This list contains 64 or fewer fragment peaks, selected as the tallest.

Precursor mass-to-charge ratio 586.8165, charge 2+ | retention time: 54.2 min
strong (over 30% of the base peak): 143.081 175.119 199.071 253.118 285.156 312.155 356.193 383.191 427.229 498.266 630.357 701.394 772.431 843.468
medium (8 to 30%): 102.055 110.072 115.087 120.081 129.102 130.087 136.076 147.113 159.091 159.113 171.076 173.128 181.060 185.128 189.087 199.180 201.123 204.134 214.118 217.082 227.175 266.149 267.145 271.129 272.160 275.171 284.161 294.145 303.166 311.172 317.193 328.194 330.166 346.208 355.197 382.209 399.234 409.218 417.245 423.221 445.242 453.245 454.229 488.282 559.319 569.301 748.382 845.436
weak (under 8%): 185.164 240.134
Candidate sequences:
#1 ESLAAAAAAAAAGK	99%
PTMs: none
Molecular formula: C49H85N15O18
Calculated mass: 1171.6197 Da
Mass error: -1.1 ppm
Matched intensity: 47%
Cleavages seen: 12 of 13
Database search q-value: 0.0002
Source protein: Serine-arginine repetitive matrix 2/3/4, isoform F (Srrm234, A8JNI2)
Protein positions: 398-411
Species: Drosophila melanogaster
Measured neutral mass: 1171.618 Da
Residues the ladder does not order: E1-S2
What each peak is: y1 = 147.113; y2 = 204.134; y3 = 275.171; y4 = 346.208; y5 = 417.245; y6 = 488.282; y7 = 559.319; y8 = 630.357; y9 = 701.394; y10 = 772.431; y11 = 843.468; b2 = 217.082; b3 = 330.166; y1-H2O = 129.102; y1-NH3 = 130.087; b2-H2O = 199.071; b3-H2O = 312.155; b4-H2O = 383.191; b5-H2O = 454.229; a1 = 102.055; a2 = 189.087; int(AAA) = 214.118; int(SLA) = 272.160; int(AAAA) = 285.156

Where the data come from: The origin of the sample is Drosophila melanogaster. The protease here was trypsin. The mass spectrometer used was Q Exactive, with HCD as the fragmentation method.